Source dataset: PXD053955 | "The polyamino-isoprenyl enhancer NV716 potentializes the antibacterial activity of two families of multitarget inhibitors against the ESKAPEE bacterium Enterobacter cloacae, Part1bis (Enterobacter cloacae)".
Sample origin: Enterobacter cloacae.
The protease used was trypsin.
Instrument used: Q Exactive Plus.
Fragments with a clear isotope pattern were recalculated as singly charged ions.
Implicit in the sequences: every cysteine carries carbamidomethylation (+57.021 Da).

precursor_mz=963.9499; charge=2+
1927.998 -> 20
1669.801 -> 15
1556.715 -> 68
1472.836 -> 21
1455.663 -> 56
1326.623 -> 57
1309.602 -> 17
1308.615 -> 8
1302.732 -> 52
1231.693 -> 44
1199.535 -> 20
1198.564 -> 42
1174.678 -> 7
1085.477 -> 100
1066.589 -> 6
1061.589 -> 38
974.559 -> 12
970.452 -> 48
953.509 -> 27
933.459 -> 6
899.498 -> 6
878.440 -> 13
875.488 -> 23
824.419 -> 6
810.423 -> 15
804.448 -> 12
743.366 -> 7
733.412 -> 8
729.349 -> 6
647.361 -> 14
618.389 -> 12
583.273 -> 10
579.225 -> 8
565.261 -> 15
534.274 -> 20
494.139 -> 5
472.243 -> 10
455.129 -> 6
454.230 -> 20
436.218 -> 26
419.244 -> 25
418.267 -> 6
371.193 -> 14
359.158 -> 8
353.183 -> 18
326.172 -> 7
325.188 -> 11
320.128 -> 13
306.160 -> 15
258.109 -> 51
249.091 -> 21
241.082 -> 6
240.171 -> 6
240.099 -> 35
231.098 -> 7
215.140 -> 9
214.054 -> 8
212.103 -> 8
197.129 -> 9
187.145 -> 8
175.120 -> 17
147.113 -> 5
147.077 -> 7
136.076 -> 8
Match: EQLTEQIDCYLDIMR
Assignment confidence: tentative, 60%
Other possibilities: EQLTEQLDCYLDLMR (tentative, 40%)
Precursor neutral mass: 1925.885 Da
Fragment annotation under the best match: 175.120 y1 +R, 306.160 y2 +M, 419.244 y3 +I, 534.274 y4 +D, 647.361 y5 +L, 810.423 y6 +Y, 970.452 y7 +C, 1085.477 y8 +D, 1198.564 y9 +I, 1326.623 y10 +Q, 1455.663 y11 +E, 1556.715 y12 +T, 1669.801 y13 +L, 258.109 b2 +EQ, 371.193 b3 +L, 472.243 b4 +T, 729.349 b6 +EQ, 1308.615 y10-18, 1309.602 y10-17, 240.099 b2-18, 241.082 b2-17, 353.183 b3-18, 454.230 b4-18, 583.273 b5-18, 824.419 b7-18, 187.145 int LT-28, 197.129 int LT-18, 215.140 int LT, 231.098 int TE, 359.158 int TEQ, 136.076 Y immonium